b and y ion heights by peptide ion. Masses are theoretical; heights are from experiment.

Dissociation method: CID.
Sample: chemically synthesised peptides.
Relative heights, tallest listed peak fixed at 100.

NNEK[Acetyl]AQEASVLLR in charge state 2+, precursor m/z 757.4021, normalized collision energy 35
229.093 (4) [b2]
288.203 (17) [y2]
358.136 (14) [b3]
401.287 (74) [y3]
428.693 (1) [b7^2+]
493.785 (4) [y9^2+]
500.355 (27) [y4]
528.241 (27) [b4]
578.838 (5) [y10^2+]
587.388 (51) [y5]
599.278 (24) [b5]
613.804 (1) [b11^2+]
643.359 (13) [y11^2+]
658.425 (48) [y6]
700.381 (11) [y12^2+]
727.337 (14) [b6]
787.467 (48) [y7]
856.380 (16) [b7]
915.526 (72) [y8]
927.417 (18) [b8]
986.563 (100) [y9]
1014.449 (10) [b9]
1113.517 (21) [b10]
1156.668 (50) [y10]
1226.601 (14) [b11]
1285.711 (14) [y11]
1339.685 (14) [b12]

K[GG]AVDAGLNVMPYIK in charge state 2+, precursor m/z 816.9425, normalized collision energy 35
260.197 (5) [y2]
314.182 (18) [b2]
385.214 (5) [b7^2+]
413.251 (34) [b3]
423.260 (3) [y3]
442.235 (4) [b8^2+]
489.278 (8) [y8^2+]
491.769 (6) [b9^2+]
517.789 (2) [y9^2+]
520.313 (100) [y4]
528.278 (18) [b4]
553.307 (2) [y10^2+]
557.290 (6) [b10^2+]
599.315 (28) [b5]
610.821 (3) [y11^2+]
651.353 (43) [y5]
656.336 (6) [b6]
660.355 (2) [y12^2+]
687.348 (5) [b12^2+]
695.874 (2) [y13^2+]
743.890 (15) [b13^2+]
750.422 (17) [y6]
769.420 (24) [b7]
864.465 (26) [y7]
883.463 (9) [b8]
977.549 (10) [y8]
982.532 (33) [b9]
1034.570 (49) [y9]
1105.607 (41) [y10]
1113.572 (84) [b10]
1210.625 (2) [b11]
1220.634 (52) [y11]
1319.703 (42) [y12]
1373.688 (5) [b12]
1390.740 (7) [y13]
1486.772 (30) [b13]

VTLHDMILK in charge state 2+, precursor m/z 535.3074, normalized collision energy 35
201.123 (9) [b2]
226.137 (17) [b4^2+]
260.197 (8) [y2]
283.650 (1) [b5^2+]
310.178 (2) [y5^2+]
373.281 (3) [y3]
378.707 (38) [y6^2+]
435.249 (100) [y7^2+]
451.266 (7) [b4]
485.773 (58) [y8^2+]
504.321 (23) [y4]
566.293 (11) [b5]
619.348 (26) [y5]
697.334 (6) [b6]
756.407 (47) [y6]
810.418 (15) [b7]
869.491 (31) [y7]
923.502 (24) [b8]
970.539 (3) [y8]

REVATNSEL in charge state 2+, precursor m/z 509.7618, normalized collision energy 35
261.145 (6) [y2]
286.151 (3) [b2]
348.177 (7) [y3]
379.693 (7) [b7^2+]
385.219 (11) [b3]
444.215 (100) [b8^2+]
456.257 (16) [b4]
462.219 (10) [y4]
557.304 (17) [b5]
563.267 (9) [y5]
634.304 (9) [y6]
671.347 (24) [b6]
733.373 (3) [y7]
758.379 (23) [b7]
887.422 (63) [b8]

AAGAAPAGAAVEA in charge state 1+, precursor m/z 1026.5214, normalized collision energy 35
342.177 (2) [b5]
439.230 (5) [b6]
510.267 (8) [b7]
567.289 (9) [b8]
638.326 (18) [b9]
685.352 (95) [y8]
709.363 (32) [b10]
756.389 (22) [y9]
808.431 (100) [b11]
827.426 (13) [y10]
884.447 (10) [y11]
937.474 (91) [b12]
955.484 (4) [y12]

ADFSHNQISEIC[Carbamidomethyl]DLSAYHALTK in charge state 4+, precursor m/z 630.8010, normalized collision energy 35
187.071 (2) [b2]
400.670 (7) [b7^2+]
426.876 (2) [y11^3+]
445.740 (2) [y8^2+]
457.212 (28) [b8^2+]
464.571 (5) [y12^3+]
500.728 (5) [b9^2+]
502.282 (3) [y9^2+]
507.585 (1) [y13^3+]
536.596 (8) [y14^3+]
558.231 (2) [b5]
559.796 (4) [y10^2+]
565.249 (6) [b10^2+]
574.291 (5) [y15^3+]
621.791 (20) [b11^2+]
639.811 (9) [y11^2+]
654.991 (1) [y17^3+]
672.274 (2) [b6]
696.353 (17) [y12^2+]
696.974 (5) [b18^3+]
700.677 (5) [y18^3+]
701.806 (2) [b12^2+]
729.688 (7) [y19^3+]
732.404 (2) [y6]
759.320 (5) [b13^2+]
760.874 (15) [y13^2+]
778.711 (29) [y20^3+]
800.332 (11) [b7]
803.441 (3) [y7]
804.390 (100) [y14^2+]
815.862 (2) [b14^2+]
817.053 (3) [y21^3+]
860.932 (7) [y15^2+]
890.473 (2) [y8]
913.416 (5) [b8]
981.983 (1) [y17^2+]
1000.448 (2) [b9]
1003.557 (2) [y9]
1129.491 (2) [b10]

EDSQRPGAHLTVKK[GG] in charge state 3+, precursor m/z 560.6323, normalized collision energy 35
245.077 (4) [b2]
261.156 (4) [y1]
332.109 (1) [b3]
351.729 (4) [y5^2+]
357.164 (2) [b6^2+]
385.675 (1) [b7^2+]
389.251 (19) [y2]
420.259 (26) [y6^2+]
455.777 (4) [y7^2+]
460.167 (6) [b4]
484.288 (2) [y8^2+]
488.319 (25) [y3]
489.723 (53) [b9^2+]
532.814 (89) [y9^2+]
546.265 (45) [b10^2+]
589.367 (100) [y4]
596.789 (13) [b11^2+]
610.865 (11) [y10^2+]
616.269 (15) [b5]
646.323 (25) [b12^2+]
674.894 (11) [y11^2+]
702.451 (68) [y5]
710.371 (8) [b13^2+]
713.321 (4) [b6]
718.410 (52) [y12^2+]
770.343 (1) [b7]
775.924 (12) [y13^2+]
839.510 (4) [y6]
841.380 (15) [b8]
978.439 (4) [b9]

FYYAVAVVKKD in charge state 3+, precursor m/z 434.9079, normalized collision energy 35
311.139 (18) [b2]
330.208 (2) [y6^2+]
379.742 (4) [y7^2+]
390.235 (3) [y3]
415.261 (8) [y8^2+]
474.202 (1) [b3]
489.303 (2) [y4]
496.792 (100) [y9^2+]
545.239 (2) [b4]
578.324 (26) [y10^2+]
585.340 (4) [b10^2+]
588.372 (2) [y5]
659.409 (2) [y6]

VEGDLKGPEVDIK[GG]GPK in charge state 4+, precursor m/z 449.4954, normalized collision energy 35
229.118 (20) [b2]
244.166 (4) [y2]
272.166 (2) [y4^2+]
286.140 (1) [b3]
301.187 (25) [y3]
328.708 (10) [y5^2+]
385.212 (3) [y10^3+]
386.222 (4) [y6^2+]
398.714 (1) [b8^2+]
401.167 (13) [b4]
427.910 (3) [y11^3+]
435.756 (45) [y7^2+]
463.235 (6) [b9^2+]
465.605 (40) [y12^3+]
498.931 (13) [b13^3+]
503.947 (8) [y13^3+]
512.769 (3) [b10^2+]
514.251 (1) [b5]
517.939 (4) [b14^3+]
522.954 (100) [y14^3+]
543.325 (14) [y4]
548.803 (3) [y9^2+]
550.290 (1) [b15^3+]
565.969 (9) [y15^3+]
570.283 (23) [b11^2+]
577.314 (7) [y10^2+]
626.825 (4) [b12^2+]
641.362 (2) [y11^2+]
642.346 (2) [b6]
656.409 (4) [y5]
697.904 (5) [y12^2+]
699.367 (2) [b7]
755.417 (2) [y13^2+]
771.436 (4) [y6]
796.420 (2) [b8]

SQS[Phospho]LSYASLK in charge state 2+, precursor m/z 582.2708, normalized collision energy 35
216.098 (34) [b2]
260.197 (8) [y2]
347.229 (26) [y3]
383.096 (8) [b3]
418.266 (23) [y4]
474.726 (1) [y8^2+]
496.180 (1) [b4]
538.755 (4) [y9^2+]
668.361 (100) [y6]
781.445 (32) [y7]
817.313 (3) [b7]
904.345 (1) [b8]
948.444 (70) [y8]
1017.429 (1) [b9]

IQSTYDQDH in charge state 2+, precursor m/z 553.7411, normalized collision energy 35
242.150 (28) [b2]
271.104 (1) [y2]
329.182 (4) [b3]
399.162 (3) [y3]
430.230 (1) [b4]
497.199 (13) [y8^2+]
514.189 (8) [y4]
593.293 (2) [b5]
677.253 (8) [y5]
708.320 (3) [b6]
778.300 (11) [y6]
865.332 (100) [y7]
951.405 (2) [b8]

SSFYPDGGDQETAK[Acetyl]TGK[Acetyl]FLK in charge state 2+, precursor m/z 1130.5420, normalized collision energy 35
407.265 (3) [y3]
485.203 (2) [b4]
577.371 (1) [y4]
634.392 (8) [y5]
697.283 (1) [b6]
735.440 (14) [y6]
782.404 (2) [y14^2+]
888.444 (100) [y16^2+]
905.545 (11) [y7]
926.353 (2) [b9]
927.413 (1) [b17^2+]
969.976 (35) [y17^2+]
976.583 (8) [y8]
1043.510 (8) [y18^2+]
1054.411 (1) [b10]
1077.630 (11) [y9]
1183.454 (2) [b11]
1206.673 (5) [y10]
1284.501 (2) [b12]
1334.731 (8) [y11]
1355.539 (2) [b13]
1449.758 (3) [y12]
1506.780 (3) [y13]
1525.644 (4) [b14]
1563.801 (8) [y14]
1626.692 (2) [b15]
1678.828 (2) [y15]
1775.881 (17) [y16]
1853.819 (1) [b17]